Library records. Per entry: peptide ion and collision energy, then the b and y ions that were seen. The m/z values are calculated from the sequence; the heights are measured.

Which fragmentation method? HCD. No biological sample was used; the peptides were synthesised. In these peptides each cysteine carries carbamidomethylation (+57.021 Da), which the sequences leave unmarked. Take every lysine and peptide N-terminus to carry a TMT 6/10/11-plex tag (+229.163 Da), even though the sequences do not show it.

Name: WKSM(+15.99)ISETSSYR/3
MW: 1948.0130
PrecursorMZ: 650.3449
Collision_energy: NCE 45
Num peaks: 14
175.119 100 y1
338.182 16 y2
387.257 18 b2^2+
416.250 28 b1
425.214 14 y3
430.773 25 b3^2+
504.291 9 b4^2+
512.246 23 y4
613.294 36 y5
668.870 2 b7^2+
742.337 14 y6
829.369 24 y7
860.539 3 b3
942.453 14 y8

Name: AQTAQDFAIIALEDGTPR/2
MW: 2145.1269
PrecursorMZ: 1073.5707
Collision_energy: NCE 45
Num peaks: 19
175.119 37 y1
272.172 42 y2
301.207 89 b1
429.266 80 b2
430.241 100 y4
530.314 47 b3
545.268 17 y5
601.351 36 b4
674.310 4 y6
729.409 17 b5
787.394 3 y7
844.436 92 b6
858.432 7 y8
971.516 7 y9
991.505 33 b7
1062.542 42 b8
1155.637 4 y11
1175.626 8 b9
1302.705 13 y12

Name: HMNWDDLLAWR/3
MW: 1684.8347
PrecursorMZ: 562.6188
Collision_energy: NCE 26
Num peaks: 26
175.119 6 y1
249.638 2 b2^2+
273.163 2 y4^2+
306.660 39 b3^2+
329.705 1 y5^2+
361.198 13 y2
367.229 15 b1
399.700 16 b4^2+
432.235 47 y3
457.213 43 b5^2+
498.270 13 b2
514.727 100 b6^2+
537.772 3 y8^2+
545.319 59 y4
571.269 22 b7^2+
612.313 34 b3
627.811 6 b8^2+
658.404 22 y5
663.329 1 b9^2+
773.430 40 y6
798.392 2 b4
888.457 41 y7
913.419 3 b5
1028.446 13 b6
1074.537 11 y8
1141.530 6 b7

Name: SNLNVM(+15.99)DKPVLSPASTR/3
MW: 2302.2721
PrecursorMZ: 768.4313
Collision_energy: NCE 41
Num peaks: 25
175.119 69 y1
266.148 2 y5^2+
276.167 11 y2
317.202 44 b1
363.199 9 y3
431.245 90 b2
434.236 4 y4
531.289 46 y5
544.329 59 b3
618.321 32 y6
642.896 86 y10^2+
658.372 100 b4
688.884 5 b8^2+
700.409 5 y11^2+
731.405 23 y7
737.410 2 b9^2+
757.441 31 b5
786.945 2 b10^2+
830.473 10 y8
843.487 2 b11^2+
904.476 1 b6
927.526 69 y9
1019.503 3 b7
1284.784 8 y10
1399.811 2 y11

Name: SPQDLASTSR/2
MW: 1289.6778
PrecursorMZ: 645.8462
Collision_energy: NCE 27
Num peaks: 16
175.119 14 y1
262.151 2 y2
317.202 50 b1
450.231 3 y4
487.749 7 y9^2+
521.268 4 y5
542.314 3 b3
634.352 100 y6
657.341 87 b4
749.379 3 y7
770.425 9 b5
841.462 14 b6
877.437 2 y8
928.494 6 b7
974.490 61 y9
1029.541 4 b8

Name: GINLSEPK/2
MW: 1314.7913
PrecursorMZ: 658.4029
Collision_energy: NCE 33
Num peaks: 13
287.192 21 b1
376.276 7 y1
400.276 22 b2
473.328 100 y2
514.319 20 b3
602.371 6 y3
627.403 12 b4
689.403 13 y4
714.435 8 b5
802.487 4 y5
843.477 24 b6
916.530 7 y6
1029.614 1 y7

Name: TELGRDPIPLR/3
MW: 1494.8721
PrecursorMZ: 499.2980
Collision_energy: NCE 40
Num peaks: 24
175.119 79 y1
193.132 3 y3^2+
288.203 4 y2
331.218 10 b1
385.256 54 y3
393.737 21 b5^2+
451.251 65 b6^2+
460.260 38 b2
462.275 2 y8^2+
498.340 7 y4
499.777 18 b7^2+
518.817 9 y9^2+
556.319 28 b8^2+
573.345 16 b3
583.338 4 y10^2+
595.393 100 y5
604.845 8 b9^2+
630.366 14 b4
661.388 5 b10^2+
710.420 5 y6
786.467 1 b5
901.494 2 b6
1111.631 2 b8
1165.669 1 y10

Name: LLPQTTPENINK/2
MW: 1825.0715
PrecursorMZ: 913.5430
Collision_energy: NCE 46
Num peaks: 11
343.254 100 b1
376.276 14 y1
456.338 32 b2
490.319 16 y2
553.391 1 b3
603.403 5 y3
681.450 4 b4
717.446 4 y4
782.497 2 b5
846.488 2 y5
943.541 7 y6

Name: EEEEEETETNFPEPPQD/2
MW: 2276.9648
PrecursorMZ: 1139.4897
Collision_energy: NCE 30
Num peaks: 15
262.103 3 y2
359.156 18 y3
456.209 100 y4
617.298 3 b3
682.304 9 y6
746.341 3 b4
829.373 3 y7
875.383 4 b5
1004.426 9 b6
1105.473 4 b7
1234.516 7 b8
1335.564 4 b9
1449.607 9 b10
1596.675 9 b11
1822.770 3 b13

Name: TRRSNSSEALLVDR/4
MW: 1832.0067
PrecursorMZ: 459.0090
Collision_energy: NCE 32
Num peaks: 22
175.119 49 y1
195.111 2 y3^2+
251.653 5 y4^2+
282.170 1 b5^3+
290.146 28 y2
311.181 1 b6^3+
340.191 3 b7^3+
383.205 39 b8^3+
389.214 100 y3
406.884 35 b9^3+
444.579 5 b10^3+
482.274 1 b11^3+
502.298 99 y4
509.783 3 b7^2+
552.288 7 y10^2+
574.305 88 b8^2+
609.823 83 b9^2+
615.382 21 y5
666.365 40 b10^2+
686.420 8 y6
722.907 3 b11^2+
815.462 1 y7